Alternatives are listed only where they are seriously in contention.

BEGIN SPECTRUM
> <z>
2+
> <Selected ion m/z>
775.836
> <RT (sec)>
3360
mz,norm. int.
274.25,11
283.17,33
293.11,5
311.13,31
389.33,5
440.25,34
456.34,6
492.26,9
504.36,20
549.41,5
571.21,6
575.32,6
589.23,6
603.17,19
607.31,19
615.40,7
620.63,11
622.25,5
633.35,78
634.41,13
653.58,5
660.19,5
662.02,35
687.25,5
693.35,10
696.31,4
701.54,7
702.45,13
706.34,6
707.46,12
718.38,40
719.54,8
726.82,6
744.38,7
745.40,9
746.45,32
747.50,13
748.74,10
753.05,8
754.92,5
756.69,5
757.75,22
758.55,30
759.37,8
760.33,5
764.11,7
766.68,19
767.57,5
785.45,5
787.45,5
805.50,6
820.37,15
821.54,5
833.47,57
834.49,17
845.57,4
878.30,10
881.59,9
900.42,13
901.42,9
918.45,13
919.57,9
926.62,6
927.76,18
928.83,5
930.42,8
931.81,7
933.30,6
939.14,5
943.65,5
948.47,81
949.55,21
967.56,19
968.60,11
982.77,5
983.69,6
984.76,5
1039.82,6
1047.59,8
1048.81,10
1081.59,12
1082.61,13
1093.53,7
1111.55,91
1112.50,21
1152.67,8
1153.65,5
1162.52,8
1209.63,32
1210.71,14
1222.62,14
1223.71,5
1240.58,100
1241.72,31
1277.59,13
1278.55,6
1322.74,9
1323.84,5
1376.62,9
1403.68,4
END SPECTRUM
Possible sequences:
#1 FYEYDSIEDDVR | 99%
Cleavages seen: 11 of 11
What each peak is: y10 (1240.58) | y9 (1111.55) | y8 (948.47) | y5 (633.35) | y7 (833.47) | b5 (718.38) | b3 (440.25) | a2 (283.17) | y6 (746.45) | y10 isotope (1241.72) | b2 (311.13) | y8 isotope (949.55) | y9 isotope (1112.50) | y4 (504.36) | b4 (603.17) | y7 isotope (834.49) | y10-H2O (1222.62) | y6 isotope (747.50) | b7-H2O (900.42) | y5 isotope (634.41) | y11(2+) (702.45) | b10 (1277.59) | b7 (918.45) | y2 (274.25) | b7-H2O isotope (901.42) | b11 (1376.62) | b7 isotope (919.57) | b9 (1162.52) | b8 (1047.59) | b5 isotope (719.54) | y9-H2O (1093.53) | y5-H2O (615.40) | a4 (575.32) | b10 isotope (1278.55) | b6 (805.50) | y10-H2O isotope (1223.71) | y3 (389.33) | b6-H2O (787.45) | b2-H2O (293.11) | y11 (1403.68)

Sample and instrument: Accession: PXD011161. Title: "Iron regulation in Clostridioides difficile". Source species: Clostridioides difficile 050-P50-2011. The study examines how Clostridioides difficile adapts to iron limitation and what role the ferric uptake regulator Fur plays, using transcriptomics, proteomics and metabolomics. Wild type and a fur mutant were grown in minimal medium with low (0.2 µM) or high (15 µM) iron and harvested in exponential phase. Conditions of this sample: material: cells (cytoplasmic proteome); genotype: wild type; treatment: low iron; dose: 0.2 µM iron; time: exponential growth phase; medium: Clostridium difficile minimal medium (CDMM). Digestion of the proteins employed trypsin. Mass spectrometer LTQ Orbitrap Elite, fragmentation CID. Fragment masses are of low resolution, good to about 0.5 m/z.